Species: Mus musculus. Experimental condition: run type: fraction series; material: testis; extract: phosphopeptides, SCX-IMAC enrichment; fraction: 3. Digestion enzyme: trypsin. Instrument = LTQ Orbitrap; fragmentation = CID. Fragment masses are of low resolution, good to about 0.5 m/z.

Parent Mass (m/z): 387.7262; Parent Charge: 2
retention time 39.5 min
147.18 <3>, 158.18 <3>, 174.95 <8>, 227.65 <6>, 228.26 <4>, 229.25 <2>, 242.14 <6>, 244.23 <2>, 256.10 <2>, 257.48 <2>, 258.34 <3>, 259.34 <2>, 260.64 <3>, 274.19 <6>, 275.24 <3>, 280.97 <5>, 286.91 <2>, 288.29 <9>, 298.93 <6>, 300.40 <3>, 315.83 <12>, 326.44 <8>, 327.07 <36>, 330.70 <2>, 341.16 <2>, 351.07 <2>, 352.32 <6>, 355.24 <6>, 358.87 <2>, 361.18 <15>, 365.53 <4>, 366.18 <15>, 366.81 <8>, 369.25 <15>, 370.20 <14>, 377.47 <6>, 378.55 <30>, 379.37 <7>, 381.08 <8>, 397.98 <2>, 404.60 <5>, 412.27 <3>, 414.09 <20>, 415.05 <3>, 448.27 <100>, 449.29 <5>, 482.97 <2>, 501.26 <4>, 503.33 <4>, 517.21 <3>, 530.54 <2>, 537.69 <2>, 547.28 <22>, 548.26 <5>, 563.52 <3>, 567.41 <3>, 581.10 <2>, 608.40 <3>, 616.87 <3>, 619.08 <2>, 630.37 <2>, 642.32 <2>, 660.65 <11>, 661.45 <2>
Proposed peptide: (+43.01)-ALVSSVR
Match probability: 0.90
PTMs: carbamylation on the N-terminus | Theoretical neutral mass: 773.4396 Da | Precursor error: -2.2 ppm | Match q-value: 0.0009 | Protein: Albumin (Alb, P07724) | Organism: Mus musculus | Observed mass: 773.438 Da | Residues whose order the peaks leave open: A1-L2
Fragment matches:
147.18 <3> none, 158.18 <3> none, 174.95 <8> y1, 227.65 <6> none, 228.26 <4> none, 229.25 <2> none, 242.14 <6> none, 244.23 <2> none, 256.10 <2> y2-H2O, 257.48 <2> none, 258.34 <3> none, 259.34 <2> none, 260.64 <3> none, 274.19 <6> y2, 275.24 <3> none, 280.97 <5> none, 286.91 <2> none, 288.29 <9> none, 298.93 <6> none, 300.40 <3> none, 315.83 <12> none, 326.44 <8> none, 327.07 <36> b3, 330.70 <2> none, 341.16 <2> none, 351.07 <2> none, 352.32 <6> none, 355.24 <6> none, 358.87 <2> none, 361.18 <15> y3, 365.53 <4> none, 366.18 <15> none, 366.81 <8> none, 369.25 <15> none, 370.20 <14> none, 377.47 <6> none, 378.55 <30> p-H2O++, 379.37 <7> none, 381.08 <8> none, 397.98 <2> none, 404.60 <5> none, 412.27 <3> none, 414.09 <20> b4, 415.05 <3> b4 13C, 448.27 <100> y4, 449.29 <5> y4 13C, 482.97 <2> none, 501.26 <4> b5, 503.33 <4> none, 517.21 <3> none, 530.54 <2> none, 537.69 <2> none, 547.28 <22> y5, 548.26 <5> y5 13C, 563.52 <3> none, 567.41 <3> none, 581.10 <2> none, 608.40 <3> none, 616.87 <3> none, 619.08 <2> none, 630.37 <2> none, 642.32 <2> none, 660.65 <11> none, 661.45 <2> none